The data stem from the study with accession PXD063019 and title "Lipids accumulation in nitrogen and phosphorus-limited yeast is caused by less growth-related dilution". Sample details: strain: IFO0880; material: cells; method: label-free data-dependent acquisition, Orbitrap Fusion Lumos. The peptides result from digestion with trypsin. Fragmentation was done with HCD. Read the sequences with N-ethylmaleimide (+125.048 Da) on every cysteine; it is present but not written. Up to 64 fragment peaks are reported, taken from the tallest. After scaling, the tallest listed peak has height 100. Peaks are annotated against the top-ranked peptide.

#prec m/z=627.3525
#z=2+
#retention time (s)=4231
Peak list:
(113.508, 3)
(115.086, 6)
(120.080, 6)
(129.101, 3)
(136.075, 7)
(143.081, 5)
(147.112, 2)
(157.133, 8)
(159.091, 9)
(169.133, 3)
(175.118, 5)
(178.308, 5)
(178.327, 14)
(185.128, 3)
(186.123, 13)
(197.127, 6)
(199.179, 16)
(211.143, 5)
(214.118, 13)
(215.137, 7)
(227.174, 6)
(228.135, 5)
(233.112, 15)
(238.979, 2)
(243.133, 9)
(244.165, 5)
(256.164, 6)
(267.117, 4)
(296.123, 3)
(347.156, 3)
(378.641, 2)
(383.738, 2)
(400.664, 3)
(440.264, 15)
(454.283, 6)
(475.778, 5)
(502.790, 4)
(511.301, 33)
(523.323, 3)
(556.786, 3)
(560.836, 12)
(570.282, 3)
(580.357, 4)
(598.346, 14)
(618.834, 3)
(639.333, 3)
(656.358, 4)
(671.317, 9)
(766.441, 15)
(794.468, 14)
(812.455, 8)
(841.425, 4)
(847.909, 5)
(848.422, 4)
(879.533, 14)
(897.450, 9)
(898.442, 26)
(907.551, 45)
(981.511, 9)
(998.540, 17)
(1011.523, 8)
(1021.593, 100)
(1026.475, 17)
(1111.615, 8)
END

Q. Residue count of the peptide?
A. Its length is 11 residues.

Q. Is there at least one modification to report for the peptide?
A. No, none to report.

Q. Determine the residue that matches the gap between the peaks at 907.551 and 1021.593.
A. Measured gap 114.042 versus residue mass 114.043: a match to asparagine (N).

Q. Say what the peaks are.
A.
- y2 +VD, 233.112
- y3 +N, 347.156
- y6 +PVI, 656.358
- y7 +R, 812.455
- y8 +W, 998.540
- y9 +L, 1111.615
- b2 +AA, 143.081
- b3 +L, 256.164
- b5 +WR, 598.346
- b7 +PV, 794.468
- b8 +I, 907.551
- b8^2, 454.283
- b9 +N, 1021.593
- b9^2, 511.301
- b10^2 +V, 560.836
- y6-NH3, 639.333
- y8-NH3, 981.511
- b9-NH3^2, 502.790
- a2, 115.086
- precursor-NH3^2, 618.834
- int AL-CO, 157.133
- int PV-CO, 169.133
- int AL, 185.128
- int NV-CO, 186.123
- int PV, 197.127
- int NV, 214.118
- int IN, 228.135
- int PVINV, 523.323
- imm(W), 159.091

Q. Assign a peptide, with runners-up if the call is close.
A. AALWRPVINVD
Probability correct: 99%
Other possibilities: none close

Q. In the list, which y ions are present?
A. y2, y3, y6, y7, y8 and y9.

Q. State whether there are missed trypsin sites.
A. Zero missed sites.